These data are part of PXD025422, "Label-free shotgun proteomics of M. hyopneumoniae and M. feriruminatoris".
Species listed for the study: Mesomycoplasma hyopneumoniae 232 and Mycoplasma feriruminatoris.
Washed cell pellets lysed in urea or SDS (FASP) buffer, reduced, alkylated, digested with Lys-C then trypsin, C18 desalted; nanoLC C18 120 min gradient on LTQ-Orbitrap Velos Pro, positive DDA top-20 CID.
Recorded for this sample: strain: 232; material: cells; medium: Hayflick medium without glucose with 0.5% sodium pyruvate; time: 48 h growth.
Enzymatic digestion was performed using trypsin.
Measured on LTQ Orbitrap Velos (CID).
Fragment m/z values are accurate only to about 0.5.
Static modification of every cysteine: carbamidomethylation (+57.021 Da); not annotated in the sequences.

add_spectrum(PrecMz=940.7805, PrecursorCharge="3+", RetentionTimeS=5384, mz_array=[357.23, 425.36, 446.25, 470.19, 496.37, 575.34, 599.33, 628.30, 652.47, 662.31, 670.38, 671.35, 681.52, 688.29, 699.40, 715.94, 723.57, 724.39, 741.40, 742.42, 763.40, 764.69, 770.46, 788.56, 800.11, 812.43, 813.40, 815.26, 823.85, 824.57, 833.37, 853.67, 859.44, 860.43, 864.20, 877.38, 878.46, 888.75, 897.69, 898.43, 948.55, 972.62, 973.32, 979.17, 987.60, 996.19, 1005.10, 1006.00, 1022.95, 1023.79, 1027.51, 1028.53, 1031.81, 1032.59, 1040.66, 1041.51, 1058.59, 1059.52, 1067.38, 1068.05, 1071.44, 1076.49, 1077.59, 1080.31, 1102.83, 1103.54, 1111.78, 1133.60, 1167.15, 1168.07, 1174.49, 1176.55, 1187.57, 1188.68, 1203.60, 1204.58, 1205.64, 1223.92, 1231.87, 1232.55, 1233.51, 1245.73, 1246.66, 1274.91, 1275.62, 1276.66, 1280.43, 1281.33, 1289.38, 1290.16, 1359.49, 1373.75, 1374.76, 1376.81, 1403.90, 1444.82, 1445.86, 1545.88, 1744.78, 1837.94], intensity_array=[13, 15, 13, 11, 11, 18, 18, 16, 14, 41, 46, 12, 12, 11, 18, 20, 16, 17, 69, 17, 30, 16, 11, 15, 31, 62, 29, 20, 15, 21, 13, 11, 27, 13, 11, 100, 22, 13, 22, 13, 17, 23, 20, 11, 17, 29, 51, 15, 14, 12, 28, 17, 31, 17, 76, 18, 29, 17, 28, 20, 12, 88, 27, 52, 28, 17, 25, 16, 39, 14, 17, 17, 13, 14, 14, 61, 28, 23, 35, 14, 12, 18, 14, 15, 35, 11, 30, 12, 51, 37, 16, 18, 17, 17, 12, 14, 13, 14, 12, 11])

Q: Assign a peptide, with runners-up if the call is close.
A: LDQIEAAAQSFAQATAQQANTSESDPK
ID confidence: 99%
Other contenders: none in contention

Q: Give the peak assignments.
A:
b3 357.23
y4 446.25
b4 470.19
y5 575.34
b5 599.33
y6 662.31
b6 670.38
b6 isotope 671.35
y14^2+ or b7-NH3 724.39
b7 741.40
b7 isotope 742.42
y7 763.40
y15^2+ 788.56
b16-H2O^2+ 800.11
b8 812.43
b8 isotope 813.40
y16^2+ 823.85
y8-H2O 859.44
y8-H2O isotope 860.43
y8 877.38
y8 isotope 878.46
y17^2+ 897.69
y9 948.55
b19^2+ 972.62
y19^2+ 1005.10
b10 1027.51
b10 isotope 1028.53
y20^2+ 1040.66
y10 1076.49
y10 isotope 1077.59
b21^2+ 1080.31
y22^2+ 1111.78
y23-H2O^2+ 1167.15
y11-NH3 1187.57
y11 1204.58
y11 isotope 1205.64
b24^2+ 1231.87
y24^2+ 1232.55
b12 1245.73
b12 isotope 1246.66
y12 1275.62
y12 isotope 1276.66
b25-H2O^2+ 1280.43
b25^2+ 1289.38
b13 1373.75
b13 isotope 1374.76
b14 1444.82
b14 isotope 1445.86
b15 1545.88
b17 1744.78

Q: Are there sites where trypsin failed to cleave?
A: No missed cleavages.

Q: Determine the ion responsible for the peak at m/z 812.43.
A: m/z 812.43, ion b8, the first 8 residues (LDQIEAAA), charge 1+.

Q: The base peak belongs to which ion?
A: Peak m/z 877.38 -> y8: the last 8 residues (NTSESDPK), charge 1+.